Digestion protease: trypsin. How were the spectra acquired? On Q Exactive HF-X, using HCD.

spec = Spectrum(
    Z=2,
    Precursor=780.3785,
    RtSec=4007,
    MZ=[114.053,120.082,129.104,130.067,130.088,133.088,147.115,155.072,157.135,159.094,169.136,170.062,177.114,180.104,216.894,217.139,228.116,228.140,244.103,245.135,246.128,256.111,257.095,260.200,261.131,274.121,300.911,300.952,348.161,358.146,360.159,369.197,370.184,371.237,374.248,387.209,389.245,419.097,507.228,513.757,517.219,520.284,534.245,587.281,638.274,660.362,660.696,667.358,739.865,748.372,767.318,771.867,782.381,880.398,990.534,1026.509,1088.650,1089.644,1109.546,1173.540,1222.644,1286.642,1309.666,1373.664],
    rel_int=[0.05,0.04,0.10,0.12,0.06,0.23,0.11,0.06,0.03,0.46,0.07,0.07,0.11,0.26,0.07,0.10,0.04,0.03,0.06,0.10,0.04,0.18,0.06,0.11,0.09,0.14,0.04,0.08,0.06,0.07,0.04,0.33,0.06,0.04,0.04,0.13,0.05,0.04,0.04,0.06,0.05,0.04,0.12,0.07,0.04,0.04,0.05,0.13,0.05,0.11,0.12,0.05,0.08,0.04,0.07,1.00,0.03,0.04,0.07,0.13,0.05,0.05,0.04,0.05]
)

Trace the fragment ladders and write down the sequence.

A precursor at m/z 780.3785 with charge 2+ means a neutral mass of 1558.742 Da.

We read the y series from the C-terminus, starting from water plus a proton (19.018):
y1 147.115: +128.097 = K
y2 260.200: +113.085 = L/I
y3 389.245: +129.045 = E
y4 520.284: +131.039 = M
y5 667.358: +147.074 = F
y6 782.381: +115.023 = D
y8 1026.509: +244.128 = a gap, perhaps F + P, or L/I + M
y9 1173.540: +147.031 = M(+15.99)
y10 1286.642: +113.102 = L/I
y11 1373.664: +87.022 = S
Last y ion to MH+: 186.09 = W

b ions, from the N-terminus, starting at a proton (1.007):
b2 274.121: +273.114 = a gap, perhaps C(+57.02) + L/I, or S + W
b3 387.209: +113.088 = L/I
b4 534.245: +147.036 = M(+15.99)

What the steps support is WSLM[Oxidation][244.128 Da]DFMELK; they leave the rest open. L is written for L/I.

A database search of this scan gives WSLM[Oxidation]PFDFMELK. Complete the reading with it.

The gap of 244.128 is PF, calculated 244.121.
Peptide mass: 1558.720 Da (calculated).

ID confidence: very high, 99%
Marked peaks: immonium F = 120.082, y1-H2O = 129.104, y1-NH3 = 130.088, y1 = 147.115, immonium W = 159.094, a2 = 246.128, b2-H2O = 256.111, y2 = 260.200, LM[Oxidation] internal = 261.131, b2 = 274.121, SLM[Oxidation] internal = 348.161, PFD internal = 360.159, b3-H2O = 369.197, y3-H2O = 371.237, b3 = 387.209, y3 = 389.245, PFDF internal = 507.228, y8++ = 513.757, y4 = 520.284, b4 = 534.245, y9++ = 587.281, PFDFM internal = 638.274, y5 = 667.358, precursor-CH4SO++ = 748.372, PFDFME internal = 767.318, precursor-NH3++ = 771.867, y6 = 782.381, y8 = 1026.509, y9-CH4SO = 1109.546, y9 = 1173.540, y10 = 1286.642, y11-CH4SO = 1309.666, y11 = 1373.664